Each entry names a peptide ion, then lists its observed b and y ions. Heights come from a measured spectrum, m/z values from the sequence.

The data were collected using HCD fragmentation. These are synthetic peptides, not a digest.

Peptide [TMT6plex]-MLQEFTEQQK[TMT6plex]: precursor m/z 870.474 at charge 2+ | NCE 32
361.211 | 100% [b1]; 376.276 | 59% [y1]; 474.295 | 68% [b2]; 504.334 | 41% [y2]; 602.353 | 59% [b3]; 632.393 | 49% [y3]
731.396 | 68% [b4]; 761.435 | 30% [y4]; 862.483 | 74% [y5]; 878.464 | 40% [b5]; 979.512 | 25% [b6]; 1009.552 | 49% [y6]
1108.555 | 35% [b7]; 1138.594 | 39% [y7]; 1236.613 | 25% [b8]; 1266.653 | 35% [y8]; 1364.672 | 17% [b9]; 1379.737 | 41% [y9]

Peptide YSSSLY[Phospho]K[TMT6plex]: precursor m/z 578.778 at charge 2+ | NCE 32
251.103 | 21% [b2]; 338.135 | 1% [b3]; 376.276 | 39% [y1]; 410.214 | 37% [y4++]; 425.167 | 2% [b4]; 453.730 | 17% [y5++]
497.246 | 5% [y6++]; 538.251 | 1% [b5]; 619.305 | 100% [y2]; 732.389 | 34% [y3]; 819.422 | 30% [y4]; 906.453 | 19% [y5]
993.486 | 6% [y6]

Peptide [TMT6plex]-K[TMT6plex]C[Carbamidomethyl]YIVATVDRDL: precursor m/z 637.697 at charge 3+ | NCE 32
132.102 | 8% [y1]; 247.129 | 7% [y2]; 294.218 | 25% [b1++]; 374.233 | 28% [b2++]; 403.230 | 61% [y3]; 455.765 | 89% [b3++]
512.307 | 100% [b4++]; 518.257 | 4% [y4]; 561.841 | 86% [b5++]; 587.428 | 9% [b1]; 597.359 | 70% [b6++]; 617.325 | 10% [y5]
647.883 | 51% [b7++]; 697.418 | 8% [b8++]; 718.373 | 22% [y6]; 747.459 | 3% [b2]; 754.931 | 63% [b9++]; 789.410 | 46% [y7]
888.479 | 51% [y8]; 1001.563 | 14% [y9]; 1023.606 | 5% [b4]; 1164.626 | 6% [y10]; 1324.657 | 8% [y11]

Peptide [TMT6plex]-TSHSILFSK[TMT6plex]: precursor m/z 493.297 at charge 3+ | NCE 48
278.158 | 74% [b3++]; 321.674 | 51% [b4++]; 331.218 | 31% [b1]; 376.276 | 27% [y1]; 378.216 | 2% [b5++]; 418.250 | 100% [b2]
463.308 | 49% [y2]; 555.309 | 26% [b3]; 610.376 | 27% [y3]; 642.341 | 15% [b4]; 723.460 | 8% [y4]

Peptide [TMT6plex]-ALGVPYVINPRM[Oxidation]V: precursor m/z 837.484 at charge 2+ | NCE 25
301.207 | 21% [b1]; 414.291 | 21% [b2]; 471.313 | 17% [b3]; 518.276 | 10% [y4]; 552.797 | 2% [y9++]; 570.381 | 100% [b4]
632.318 | 6% [y5]; 705.427 | 11% [b11++]; 745.403 | 3% [y6]; 778.945 | 3% [b12++]; 830.497 | 18% [b6]; 929.566 | 7% [b7]
1042.650 | 7% [b8]; 1104.587 | 46% [y9]; 1156.693 | 7% [b9]; 1203.655 | 2% [y10]; 1260.677 | 6% [y11]; 1373.761 | 3% [y12]

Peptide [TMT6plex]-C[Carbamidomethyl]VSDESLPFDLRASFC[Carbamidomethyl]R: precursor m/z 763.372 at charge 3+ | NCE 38
175.119 | 30% [y1]; 335.150 | 5% [y2]; 390.201 | 37% [b1]; 398.698 | 5% [y6++]; 455.240 | 100% [y7++]; 482.218 | 5% [y3]
489.269 | 18% [b2]; 569.250 | 10% [y4]; 576.301 | 14% [b3]; 634.814 | 10% [y10++]; 640.287 | 30% [y5]; 691.328 | 58% [b4]
734.872 | 4% [y12++]; 799.393 | 15% [y13++]; 820.371 | 39% [b5]; 900.423 | 3% [y15++]; 907.403 | 43% [b6]; 909.472 | 7% [y7]
949.957 | 3% [y16++]; 1020.487 | 14% [b7]; 1268.620 | 2% [y10]; 1379.635 | 4% [b10]